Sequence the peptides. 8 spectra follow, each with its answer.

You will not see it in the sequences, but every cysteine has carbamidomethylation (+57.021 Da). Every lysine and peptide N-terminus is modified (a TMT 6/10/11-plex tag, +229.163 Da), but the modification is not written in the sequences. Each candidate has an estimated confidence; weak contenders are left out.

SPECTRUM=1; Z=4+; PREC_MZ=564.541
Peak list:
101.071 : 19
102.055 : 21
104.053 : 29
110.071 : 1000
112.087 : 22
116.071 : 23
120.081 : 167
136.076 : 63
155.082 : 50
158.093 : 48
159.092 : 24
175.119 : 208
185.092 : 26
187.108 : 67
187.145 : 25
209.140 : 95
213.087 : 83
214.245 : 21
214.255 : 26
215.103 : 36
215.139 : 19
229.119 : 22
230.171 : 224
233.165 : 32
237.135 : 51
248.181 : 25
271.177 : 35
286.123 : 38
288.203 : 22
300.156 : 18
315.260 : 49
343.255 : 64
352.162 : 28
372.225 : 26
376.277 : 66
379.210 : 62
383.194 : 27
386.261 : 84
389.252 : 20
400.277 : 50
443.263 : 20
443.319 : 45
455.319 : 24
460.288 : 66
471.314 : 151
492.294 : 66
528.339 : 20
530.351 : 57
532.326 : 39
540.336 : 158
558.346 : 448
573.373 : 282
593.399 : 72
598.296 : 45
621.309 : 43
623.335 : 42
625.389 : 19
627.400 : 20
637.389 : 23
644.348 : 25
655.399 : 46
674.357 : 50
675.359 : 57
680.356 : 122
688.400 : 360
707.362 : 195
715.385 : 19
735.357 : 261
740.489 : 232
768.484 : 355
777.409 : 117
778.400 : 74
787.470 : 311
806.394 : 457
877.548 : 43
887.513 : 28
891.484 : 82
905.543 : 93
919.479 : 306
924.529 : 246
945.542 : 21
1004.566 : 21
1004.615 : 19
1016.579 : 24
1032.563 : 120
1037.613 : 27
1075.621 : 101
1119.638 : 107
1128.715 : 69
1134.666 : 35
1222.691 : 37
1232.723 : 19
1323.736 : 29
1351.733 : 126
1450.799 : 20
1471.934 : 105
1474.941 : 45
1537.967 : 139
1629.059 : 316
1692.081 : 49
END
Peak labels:
110.071 imm(H)
806.394 b5
919.479 b6
735.357 b4
230.171 cleaved tag
175.119 y1
707.362 a4
120.081 imm(F)
680.356 y6
1032.563 b7
777.409 y7
891.484 a6
778.400 a5
492.294 y4
136.076 imm(Y)
379.210 y3
158.093 y1-NH3
598.296 b3
623.335 y5
286.123 internal-PGM
104.053 imm(M)
112.087 imm(R-NH3)
1004.566 a7
Putative peptide: HACHALLYAPDPGMLFGR
Conf.: very high, 99%
Intensity explained: 39%
Bonds covered: 11 of 17
Stretches of unproven order: H1-C3, Y8-D11, F16-G17

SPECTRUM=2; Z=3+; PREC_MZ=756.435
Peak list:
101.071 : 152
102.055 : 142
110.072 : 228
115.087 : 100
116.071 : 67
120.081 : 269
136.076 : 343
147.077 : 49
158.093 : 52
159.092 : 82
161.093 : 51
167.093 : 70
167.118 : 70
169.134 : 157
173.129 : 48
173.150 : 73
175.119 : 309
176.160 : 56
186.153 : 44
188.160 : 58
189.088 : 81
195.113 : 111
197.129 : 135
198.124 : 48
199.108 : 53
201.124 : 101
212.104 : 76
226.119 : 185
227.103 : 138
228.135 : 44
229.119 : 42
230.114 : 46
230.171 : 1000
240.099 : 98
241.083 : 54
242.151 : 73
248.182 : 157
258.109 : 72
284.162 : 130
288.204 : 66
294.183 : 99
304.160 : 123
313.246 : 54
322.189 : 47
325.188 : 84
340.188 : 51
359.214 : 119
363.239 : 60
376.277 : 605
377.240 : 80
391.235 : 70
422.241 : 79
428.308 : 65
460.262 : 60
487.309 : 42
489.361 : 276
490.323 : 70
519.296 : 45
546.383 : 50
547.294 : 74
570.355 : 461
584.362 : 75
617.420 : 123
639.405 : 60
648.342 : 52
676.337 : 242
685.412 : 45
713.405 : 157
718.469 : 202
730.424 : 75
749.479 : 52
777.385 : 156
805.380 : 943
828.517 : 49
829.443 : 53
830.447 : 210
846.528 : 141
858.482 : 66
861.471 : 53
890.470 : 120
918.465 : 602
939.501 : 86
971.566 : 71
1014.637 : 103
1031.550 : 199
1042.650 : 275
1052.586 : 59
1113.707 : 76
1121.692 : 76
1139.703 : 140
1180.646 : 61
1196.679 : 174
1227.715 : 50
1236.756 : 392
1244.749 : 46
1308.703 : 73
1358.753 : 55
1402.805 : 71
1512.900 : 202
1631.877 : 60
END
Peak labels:
230.171 cleaved tag
805.380 b5
376.277 y1
918.465 b6
570.355 y8 2+
1236.756 y9
489.361 y2
1042.650 y7
676.337 b4
718.469 y4
1031.550 b7
777.385 a5
101.071 imm(Q)
102.055 imm(E)
846.528 y5
1139.703 y8
617.420 y3
890.470 a6
359.214 b1
294.183 internal-PPV
325.188 internal-PVQ
422.241 internal-PPVQ
1121.692 y8-H2O
547.294 b3
391.235 internal-PPPV
460.262 b2
648.342 a4
828.517 y5-H2O
519.296 a3
Putative peptide: ETSEELLPPPVQTQIK
Conf.: very high, 99%
Intensity explained: 52%
Bonds covered: 14 of 15
Stretches of unproven order: P10-V11

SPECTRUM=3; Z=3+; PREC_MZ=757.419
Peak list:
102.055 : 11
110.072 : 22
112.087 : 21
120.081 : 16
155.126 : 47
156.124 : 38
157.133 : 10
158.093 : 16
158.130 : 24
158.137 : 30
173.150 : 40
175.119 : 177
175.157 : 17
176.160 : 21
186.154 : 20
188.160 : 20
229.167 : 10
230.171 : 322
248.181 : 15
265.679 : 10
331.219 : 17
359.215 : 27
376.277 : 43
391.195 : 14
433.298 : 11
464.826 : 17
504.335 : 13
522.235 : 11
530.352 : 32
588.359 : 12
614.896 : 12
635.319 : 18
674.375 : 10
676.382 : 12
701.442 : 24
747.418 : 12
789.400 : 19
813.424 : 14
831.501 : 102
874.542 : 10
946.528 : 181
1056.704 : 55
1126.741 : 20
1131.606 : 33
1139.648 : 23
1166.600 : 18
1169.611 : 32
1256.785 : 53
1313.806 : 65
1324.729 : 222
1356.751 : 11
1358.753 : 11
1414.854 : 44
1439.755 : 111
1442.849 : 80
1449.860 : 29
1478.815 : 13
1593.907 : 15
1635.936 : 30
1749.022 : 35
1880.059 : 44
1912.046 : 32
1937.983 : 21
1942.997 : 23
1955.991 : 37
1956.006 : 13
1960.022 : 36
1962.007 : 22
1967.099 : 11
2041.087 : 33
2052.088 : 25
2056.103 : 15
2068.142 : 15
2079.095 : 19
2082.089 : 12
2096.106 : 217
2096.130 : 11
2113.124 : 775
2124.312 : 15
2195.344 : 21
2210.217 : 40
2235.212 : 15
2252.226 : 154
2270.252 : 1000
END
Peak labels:
2270.252 prec
230.171 cleaved tag
1324.729 y9
946.528 b4
175.119 y1
1439.755 y10
831.501 b3
1880.059 b10
1749.022 b9
1131.606 b6
1912.046 y12
1635.936 b8
359.215 b1
1139.648 y7
112.087 imm(R-NH3)
2079.095 b12-NH3
635.319 y5
331.219 a1
120.081 imm(F)
158.093 y1-NH3
2068.142 a12
391.195 y3
2096.130 b12
1967.099 b11
522.235 y4
102.055 imm(E)
Putative peptide: EKDDANFKLMSER
Conf.: very high, 99%
Intensity explained: 50%
Bonds covered: 9 of 12
Stretches of unproven order: K2-D3, A5-N6, F7-K8

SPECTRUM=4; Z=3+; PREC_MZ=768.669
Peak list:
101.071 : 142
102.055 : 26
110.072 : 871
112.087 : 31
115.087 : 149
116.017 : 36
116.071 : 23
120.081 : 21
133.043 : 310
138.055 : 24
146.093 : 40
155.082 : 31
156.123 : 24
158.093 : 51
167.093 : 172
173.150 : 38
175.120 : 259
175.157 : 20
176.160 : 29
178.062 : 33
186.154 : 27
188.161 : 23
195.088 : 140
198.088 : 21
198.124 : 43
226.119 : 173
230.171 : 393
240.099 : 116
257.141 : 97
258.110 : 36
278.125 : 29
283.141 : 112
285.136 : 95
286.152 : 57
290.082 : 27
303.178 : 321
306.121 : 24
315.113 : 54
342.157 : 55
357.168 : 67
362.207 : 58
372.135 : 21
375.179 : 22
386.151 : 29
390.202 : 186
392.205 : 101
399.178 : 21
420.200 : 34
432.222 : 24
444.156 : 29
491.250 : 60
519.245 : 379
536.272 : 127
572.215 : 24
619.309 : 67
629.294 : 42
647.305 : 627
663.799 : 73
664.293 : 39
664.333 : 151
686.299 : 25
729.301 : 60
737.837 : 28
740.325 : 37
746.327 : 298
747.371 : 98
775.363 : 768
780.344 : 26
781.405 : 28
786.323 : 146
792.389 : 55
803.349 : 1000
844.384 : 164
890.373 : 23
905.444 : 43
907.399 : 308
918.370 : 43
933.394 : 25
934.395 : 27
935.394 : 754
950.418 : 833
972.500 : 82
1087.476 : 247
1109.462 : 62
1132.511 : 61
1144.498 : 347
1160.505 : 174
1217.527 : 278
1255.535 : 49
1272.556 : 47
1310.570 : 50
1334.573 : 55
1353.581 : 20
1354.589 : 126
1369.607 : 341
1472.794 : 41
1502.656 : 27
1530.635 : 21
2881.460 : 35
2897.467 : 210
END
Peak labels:
803.349 y7
110.072 imm(H)
950.418 y8
775.363 b4
935.394 b5
647.305 b3
230.171 cleaved tag
519.245 b2
1144.498 y10
1369.607 y12
303.178 y2
133.043 imm(C(cam))
907.399 a5
746.327 y6
1217.527 b8
175.120 y1
1087.476 y9
390.202 b1
1160.505 b7
226.119 internal-PQ
167.093 internal-GH-CO
786.323 y7-NH3
101.071 imm(Q)
195.088 internal-GH
1354.589 b9
240.099 internal-EQ-H2O
283.141 internal-PQG
747.371 a4
257.141 internal-HF-CO
285.136 internal-HF
619.309 a3
1132.511 a7
491.250 a2
729.301 y6-NH3
362.207 a1
286.152 y2-NH3
342.157 internal-GHF
315.113 internal-PGC
158.093 y1-NH3
1255.535 y11-NH3
1272.556 y11
918.370 b5-NH3
198.124 internal-PQ-CO
629.294 b3-H2O
258.110 internal-EQ
420.200 internal-PQGH
112.087 imm(R-NH3)
155.082 internal-GP
444.156 internal-PGCE
386.151 internal-QCP
290.082 internal-CE
934.395 y8-NH3 13C
102.055 imm(E)
933.394 y8-NH3
432.222 y3
572.215 internal-PGCEQ
372.135 internal-GPGC
120.081 imm(F)
399.178 internal-GHFG
Putative peptide: CEQQCPQGHFGPGCEQR
Conf.: very high, 99%
Intensity explained: 84%
Bonds covered: 14 of 16
Stretches of unproven order: P12-C14

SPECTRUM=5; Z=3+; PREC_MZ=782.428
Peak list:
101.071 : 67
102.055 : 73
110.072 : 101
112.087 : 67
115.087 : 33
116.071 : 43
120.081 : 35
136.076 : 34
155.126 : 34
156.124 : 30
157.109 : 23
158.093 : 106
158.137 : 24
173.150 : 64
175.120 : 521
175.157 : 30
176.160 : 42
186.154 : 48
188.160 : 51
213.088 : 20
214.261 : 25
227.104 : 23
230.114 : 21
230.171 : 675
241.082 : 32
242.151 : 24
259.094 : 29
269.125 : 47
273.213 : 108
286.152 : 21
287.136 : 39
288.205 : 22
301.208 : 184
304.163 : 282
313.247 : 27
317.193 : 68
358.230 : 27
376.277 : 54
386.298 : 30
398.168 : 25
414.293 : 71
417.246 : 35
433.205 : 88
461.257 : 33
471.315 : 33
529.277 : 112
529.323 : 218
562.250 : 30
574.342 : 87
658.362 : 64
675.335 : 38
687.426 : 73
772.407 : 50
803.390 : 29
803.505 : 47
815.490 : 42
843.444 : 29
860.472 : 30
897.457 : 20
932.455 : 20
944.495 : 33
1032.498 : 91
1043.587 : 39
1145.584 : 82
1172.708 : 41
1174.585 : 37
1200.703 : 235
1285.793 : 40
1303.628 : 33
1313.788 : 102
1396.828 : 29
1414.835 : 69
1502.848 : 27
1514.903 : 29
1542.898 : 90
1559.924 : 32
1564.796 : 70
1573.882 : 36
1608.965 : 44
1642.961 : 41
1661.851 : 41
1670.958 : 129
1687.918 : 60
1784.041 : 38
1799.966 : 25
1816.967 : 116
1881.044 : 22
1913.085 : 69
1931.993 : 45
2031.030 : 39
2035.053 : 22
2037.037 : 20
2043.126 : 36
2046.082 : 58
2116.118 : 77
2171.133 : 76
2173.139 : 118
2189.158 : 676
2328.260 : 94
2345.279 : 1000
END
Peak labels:
2345.279 prec
230.171 cleaved tag
175.120 y1
304.163 y2
1200.703 b7
529.323 b3
301.208 b1
1670.958 b11
1816.967 y13
273.213 a1
158.093 y1-NH3
1313.788 b8
1032.498 y8
1542.898 b10
433.205 y3
1145.584 y9
102.055 imm(E)
414.293 b2
1414.835 b9
1913.085 b13
101.071 imm(Q)
112.087 imm(R-NH3)
658.362 b4
1687.918 y12
772.407 b5
1931.993 y14
1642.961 a11
1172.708 a7
1285.793 a8
287.136 y2-NH3
1784.041 b12
675.335 y5
1573.882 y11
562.250 y4
386.298 a2
1396.828 b9-H2O
843.444 b6
803.390 y6
1514.903 a10
1502.848 y10
157.109 y1-H2O
286.152 y2-H2O
Putative peptide: ALDENAKLTQQLEEER
Conf.: very high, 99%
Intensity explained: 62%
Bonds covered: 15 of 15
Stretches of unproven order: none

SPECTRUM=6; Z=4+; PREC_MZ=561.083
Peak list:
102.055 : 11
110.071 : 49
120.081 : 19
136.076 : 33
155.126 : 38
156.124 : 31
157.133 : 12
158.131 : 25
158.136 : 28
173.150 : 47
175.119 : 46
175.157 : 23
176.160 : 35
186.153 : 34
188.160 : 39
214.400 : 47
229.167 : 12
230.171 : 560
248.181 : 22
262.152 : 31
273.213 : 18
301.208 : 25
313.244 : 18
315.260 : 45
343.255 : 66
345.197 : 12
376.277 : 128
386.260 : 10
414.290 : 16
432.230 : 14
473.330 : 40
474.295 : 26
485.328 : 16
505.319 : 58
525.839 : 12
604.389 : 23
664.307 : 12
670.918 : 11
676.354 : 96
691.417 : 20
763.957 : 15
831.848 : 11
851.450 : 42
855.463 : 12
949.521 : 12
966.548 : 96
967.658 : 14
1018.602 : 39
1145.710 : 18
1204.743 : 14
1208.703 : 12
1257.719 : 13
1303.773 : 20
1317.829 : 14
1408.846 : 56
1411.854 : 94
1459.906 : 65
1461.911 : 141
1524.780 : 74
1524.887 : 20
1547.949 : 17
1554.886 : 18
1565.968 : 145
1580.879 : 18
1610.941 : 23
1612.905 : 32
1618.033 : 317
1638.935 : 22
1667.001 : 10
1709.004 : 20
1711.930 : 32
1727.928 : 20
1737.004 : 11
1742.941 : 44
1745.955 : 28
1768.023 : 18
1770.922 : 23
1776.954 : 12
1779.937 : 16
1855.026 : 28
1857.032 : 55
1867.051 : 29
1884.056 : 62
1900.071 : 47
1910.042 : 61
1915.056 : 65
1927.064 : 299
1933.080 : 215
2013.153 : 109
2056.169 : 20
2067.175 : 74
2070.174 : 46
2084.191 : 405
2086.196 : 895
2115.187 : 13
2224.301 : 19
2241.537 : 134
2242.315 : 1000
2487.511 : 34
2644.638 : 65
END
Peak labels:
230.171 cleaved tag
1565.968 y7
376.277 y1
676.354 b4
343.255 b1
505.319 y2
315.260 a1
851.450 y5
474.295 b2
604.389 y3
691.417 y4
1709.004 a9
1768.023 y9
1547.949 y7-H2O
1208.703 y6
1737.004 b9
102.055 imm(E)
Putative peptide: LMSDKKCSVEK
Conf.: high, 90%
Intensity explained: 18%
Bonds covered: 9 of 10
Stretches of unproven order: S3-D4

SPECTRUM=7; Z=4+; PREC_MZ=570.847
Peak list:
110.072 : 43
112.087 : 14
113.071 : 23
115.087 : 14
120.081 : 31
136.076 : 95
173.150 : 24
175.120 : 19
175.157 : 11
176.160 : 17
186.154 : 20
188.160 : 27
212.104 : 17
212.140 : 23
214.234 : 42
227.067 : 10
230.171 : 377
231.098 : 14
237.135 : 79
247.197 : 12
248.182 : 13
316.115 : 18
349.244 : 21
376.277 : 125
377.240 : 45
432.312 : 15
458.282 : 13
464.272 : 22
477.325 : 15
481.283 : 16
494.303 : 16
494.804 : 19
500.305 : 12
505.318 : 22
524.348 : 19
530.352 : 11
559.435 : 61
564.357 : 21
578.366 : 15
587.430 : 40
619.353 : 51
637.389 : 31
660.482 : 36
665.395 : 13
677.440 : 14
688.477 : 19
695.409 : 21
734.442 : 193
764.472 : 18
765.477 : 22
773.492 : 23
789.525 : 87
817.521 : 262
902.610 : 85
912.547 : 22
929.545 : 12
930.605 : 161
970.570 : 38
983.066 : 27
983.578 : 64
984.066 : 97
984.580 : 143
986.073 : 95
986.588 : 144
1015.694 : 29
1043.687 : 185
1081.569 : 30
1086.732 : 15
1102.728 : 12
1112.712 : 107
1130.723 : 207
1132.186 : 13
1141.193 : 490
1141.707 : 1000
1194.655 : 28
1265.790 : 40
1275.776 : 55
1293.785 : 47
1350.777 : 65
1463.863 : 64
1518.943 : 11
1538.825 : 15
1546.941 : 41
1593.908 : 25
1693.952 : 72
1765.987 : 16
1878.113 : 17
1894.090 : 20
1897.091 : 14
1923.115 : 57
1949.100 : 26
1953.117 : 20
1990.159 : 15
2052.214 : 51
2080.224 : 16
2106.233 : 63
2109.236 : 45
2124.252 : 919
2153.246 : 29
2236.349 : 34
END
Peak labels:
230.171 cleaved tag
817.521 b3
1130.723 b6
734.442 y4
1043.687 b5
930.605 b4
376.277 y1
1112.712 b6-H2O
136.076 imm(Y)
789.525 a3
902.610 a4
1693.952 y12
1350.777 y9
1463.863 y10
559.435 a1
1275.776 b7-H2O
619.353 y8 2+
1293.785 b7
1546.941 b9
587.430 b1
1265.790 a7
970.570 y6-NH3
660.482 a2
120.081 imm(F)
637.389 y3
1015.694 a5
688.477 b2
494.804 y6 2+ 13C
494.303 y6 2+
112.087 imm(R-NH3)
1102.728 a6
1518.943 a9
Putative peptide: KTEIISYPRPNFK
Conf.: very high, 99%
Intensity explained: 38%
Bonds covered: 10 of 12
Stretches of unproven order: P8-R9, N11-F12

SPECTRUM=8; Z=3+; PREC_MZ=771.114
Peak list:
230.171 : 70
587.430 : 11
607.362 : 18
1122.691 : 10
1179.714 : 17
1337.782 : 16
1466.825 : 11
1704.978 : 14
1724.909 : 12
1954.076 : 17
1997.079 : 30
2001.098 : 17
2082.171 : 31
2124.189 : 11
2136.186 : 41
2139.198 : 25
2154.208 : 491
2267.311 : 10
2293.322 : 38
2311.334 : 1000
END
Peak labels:
2311.334 prec
230.171 cleaved tag
607.362 y4
1179.714 y8
1337.782 y10
1704.978 b10
1724.909 y13
1466.825 y11
587.430 b1
1122.691 y7
Putative peptide: KEEESAGGTKGSSK
Conf.: high, 90%
Intensity explained: 62%
Bonds covered: 6 of 13
Stretches of unproven order: S5-A6, G8-K10, G11-K14

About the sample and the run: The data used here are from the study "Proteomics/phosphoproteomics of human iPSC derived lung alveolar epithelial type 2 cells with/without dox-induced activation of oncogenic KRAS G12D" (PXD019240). In terms of species, the sample is from Homo sapiens. Cleaved with trypsin. Run on Q Exactive HF-X. Fragment m/z values are singly charged equivalents where a charge could be assigned, and as recorded otherwise.